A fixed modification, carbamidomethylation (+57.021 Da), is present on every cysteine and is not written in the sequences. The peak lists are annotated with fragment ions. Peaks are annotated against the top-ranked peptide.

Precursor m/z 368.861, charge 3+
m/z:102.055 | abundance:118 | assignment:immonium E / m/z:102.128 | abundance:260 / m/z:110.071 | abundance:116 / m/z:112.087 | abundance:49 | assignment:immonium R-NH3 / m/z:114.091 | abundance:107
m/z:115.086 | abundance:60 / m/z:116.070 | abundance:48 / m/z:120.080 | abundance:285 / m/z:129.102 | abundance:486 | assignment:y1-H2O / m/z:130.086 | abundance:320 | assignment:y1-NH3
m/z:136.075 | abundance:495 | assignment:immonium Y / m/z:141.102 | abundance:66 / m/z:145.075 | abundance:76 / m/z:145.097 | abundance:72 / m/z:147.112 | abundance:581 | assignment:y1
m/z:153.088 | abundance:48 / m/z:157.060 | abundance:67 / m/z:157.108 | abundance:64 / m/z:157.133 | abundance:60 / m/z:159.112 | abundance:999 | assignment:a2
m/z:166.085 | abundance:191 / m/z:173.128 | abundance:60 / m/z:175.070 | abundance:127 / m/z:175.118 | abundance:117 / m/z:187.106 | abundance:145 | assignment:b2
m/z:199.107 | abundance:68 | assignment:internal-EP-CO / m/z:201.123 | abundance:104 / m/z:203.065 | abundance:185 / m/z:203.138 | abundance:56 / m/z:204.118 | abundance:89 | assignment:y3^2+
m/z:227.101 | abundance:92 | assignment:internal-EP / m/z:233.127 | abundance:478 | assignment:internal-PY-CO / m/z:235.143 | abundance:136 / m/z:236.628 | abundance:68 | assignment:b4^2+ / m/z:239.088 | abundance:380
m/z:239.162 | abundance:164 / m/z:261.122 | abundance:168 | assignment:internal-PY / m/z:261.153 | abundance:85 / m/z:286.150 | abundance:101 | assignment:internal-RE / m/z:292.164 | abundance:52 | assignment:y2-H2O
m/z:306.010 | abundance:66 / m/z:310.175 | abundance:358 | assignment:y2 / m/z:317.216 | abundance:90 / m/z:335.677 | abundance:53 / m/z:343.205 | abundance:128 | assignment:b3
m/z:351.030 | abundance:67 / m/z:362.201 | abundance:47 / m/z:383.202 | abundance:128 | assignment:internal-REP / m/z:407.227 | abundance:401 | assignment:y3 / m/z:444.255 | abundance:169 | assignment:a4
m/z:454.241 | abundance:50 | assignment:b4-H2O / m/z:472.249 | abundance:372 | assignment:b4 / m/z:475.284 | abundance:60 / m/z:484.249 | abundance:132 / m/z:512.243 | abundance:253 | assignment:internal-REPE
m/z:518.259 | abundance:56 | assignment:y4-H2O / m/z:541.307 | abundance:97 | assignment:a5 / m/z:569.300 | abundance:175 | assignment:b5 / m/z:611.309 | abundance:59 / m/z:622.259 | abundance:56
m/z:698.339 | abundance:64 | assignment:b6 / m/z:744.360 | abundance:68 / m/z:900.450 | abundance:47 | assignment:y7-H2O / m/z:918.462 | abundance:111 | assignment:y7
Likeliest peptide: SVREPEPYK - secure, 99%
PTMs: none
Formula: C49H77N13O16
Backbone bonds with an ion: 7 of 8
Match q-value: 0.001
Observed mass: 1103.561 Da
Stretches of unproven order: S1-V2

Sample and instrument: Proteins were cut into peptides with trypsin. MS used: Q Exactive. The peak lists were processed by MaxQuant, which moves fragments of known charge to their 1+ m/z.